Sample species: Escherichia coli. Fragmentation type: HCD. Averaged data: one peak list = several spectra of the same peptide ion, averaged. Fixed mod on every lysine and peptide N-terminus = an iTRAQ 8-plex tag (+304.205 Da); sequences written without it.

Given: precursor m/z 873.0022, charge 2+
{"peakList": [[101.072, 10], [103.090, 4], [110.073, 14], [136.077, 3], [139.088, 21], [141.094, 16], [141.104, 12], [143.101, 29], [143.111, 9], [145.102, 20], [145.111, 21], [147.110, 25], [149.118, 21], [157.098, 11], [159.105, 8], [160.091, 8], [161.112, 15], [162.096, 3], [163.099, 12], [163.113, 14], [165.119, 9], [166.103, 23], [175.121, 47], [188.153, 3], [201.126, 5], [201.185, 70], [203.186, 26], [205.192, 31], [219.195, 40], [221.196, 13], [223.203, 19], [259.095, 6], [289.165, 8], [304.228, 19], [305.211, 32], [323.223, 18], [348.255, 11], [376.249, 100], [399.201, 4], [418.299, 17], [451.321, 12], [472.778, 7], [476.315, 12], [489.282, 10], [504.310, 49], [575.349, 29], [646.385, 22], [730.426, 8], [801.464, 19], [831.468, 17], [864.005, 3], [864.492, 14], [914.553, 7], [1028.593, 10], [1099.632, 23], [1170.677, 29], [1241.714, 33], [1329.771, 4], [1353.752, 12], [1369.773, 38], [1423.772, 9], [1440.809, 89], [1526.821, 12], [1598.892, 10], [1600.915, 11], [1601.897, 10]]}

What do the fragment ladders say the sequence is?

The precursor ion at m/z 873.0022 carries charge 2+, so its neutral mass is 1743.990 Da.

y series from the C-terminal end, starting value H2O + H+ (19.018):
y1 175.121: +156.103 = R
y2 289.165: +114.044 = N
y4 489.282: +200.117 = possibly L/I + S, or T + V (order not shown)
y6 730.426: +241.144 = possibly L/I + Q (order not shown)
y7 801.464: +71.038 = A
y8 914.553: +113.089 = L/I
y9 1028.593: +114.040 = N
y10 1099.632: +71.039 = A
y11 1170.677: +71.045 = A
y12 1241.714: +71.037 = A
y13 1369.773: +128.059 = Q
Interval from the last y ion to the full peptide (MH+): 375.22 = A with the terminal +304.21

b ions, from the N-terminus, starting at a proton (1.007):
b1 376.249: +375.242 = A with the terminal +304.21
b2 504.310: +128.061 = Q
b3 575.349: +71.039 = A
b4 646.385: +71.036 = A
b6 831.468: +185.083 = possibly A + N, or G + Q (order not shown)

Putting the steps together: AQAAANLA{241.144}{200.117}NR. This is not a full sequence. Each L may be isoleucine.

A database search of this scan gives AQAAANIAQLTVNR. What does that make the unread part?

241.144 Da is QL, whose residues add up to 241.143.
200.117 Da is TV, whose residues add up to 200.116.
Its calculated mass is 1743.990 Da, and the precursor gives 1743.990.

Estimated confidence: 99%
Fragment annotation: y1 (175.121); y2 (289.165); y4 (489.282); y6 (730.426); y7 (801.464); y8 (914.553); y9 (1028.593); y10 (1099.632); y11 (1170.677); y12 (1241.714); y13 (1369.773); b1 (376.249); b2 (504.310); b3 (575.349); b4 (646.385); b6 (831.468); a1 (348.255); a2 (476.315); precursor-H2O^2+ (864.005); precursor-NH3^2+ (864.492); immonium Q (101.072); cleaved tag (305.211)